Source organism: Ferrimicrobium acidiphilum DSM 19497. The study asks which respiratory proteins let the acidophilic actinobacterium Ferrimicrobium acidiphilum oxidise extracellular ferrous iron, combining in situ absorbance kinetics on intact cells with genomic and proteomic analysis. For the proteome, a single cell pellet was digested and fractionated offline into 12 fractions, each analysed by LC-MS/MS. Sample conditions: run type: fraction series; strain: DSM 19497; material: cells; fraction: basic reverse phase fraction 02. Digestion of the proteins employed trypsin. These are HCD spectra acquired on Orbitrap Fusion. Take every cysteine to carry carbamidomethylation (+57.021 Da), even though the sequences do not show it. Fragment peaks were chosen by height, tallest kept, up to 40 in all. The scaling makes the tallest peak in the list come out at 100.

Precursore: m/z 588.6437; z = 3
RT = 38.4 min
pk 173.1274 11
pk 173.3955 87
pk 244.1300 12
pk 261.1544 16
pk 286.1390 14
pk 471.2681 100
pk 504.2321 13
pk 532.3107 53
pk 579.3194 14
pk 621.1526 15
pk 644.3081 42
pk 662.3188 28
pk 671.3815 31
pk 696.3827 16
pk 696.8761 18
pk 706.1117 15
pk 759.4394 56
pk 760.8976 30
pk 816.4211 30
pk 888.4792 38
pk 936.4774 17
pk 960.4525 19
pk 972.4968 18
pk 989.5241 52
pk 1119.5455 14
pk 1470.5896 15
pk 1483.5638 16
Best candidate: PAATYASLTENLSALNK
P(correct): 0.90
PTMs: none
Precursor mass error: -0.5 ppm
Share of listed intensity explained: 41%
Bonds covered: 7 of 16
From protein: Lipoprotein (FEAC_17750, A0A0D8FT10)
Position in protein: 95-111
Organism: Ferrimicrobium acidiphilum
Termini: one end was not made by the enzyme
Explained peaks:
- 244.13: y2-NH3
- 261.15: y2
- 532.31: y5
- 644.31: b7-H2O
- 662.32: b7
- 759.44: y7
- 888.48: y8
- 972.50: y9-NH3
- 989.52: y9
- 1119.55: b11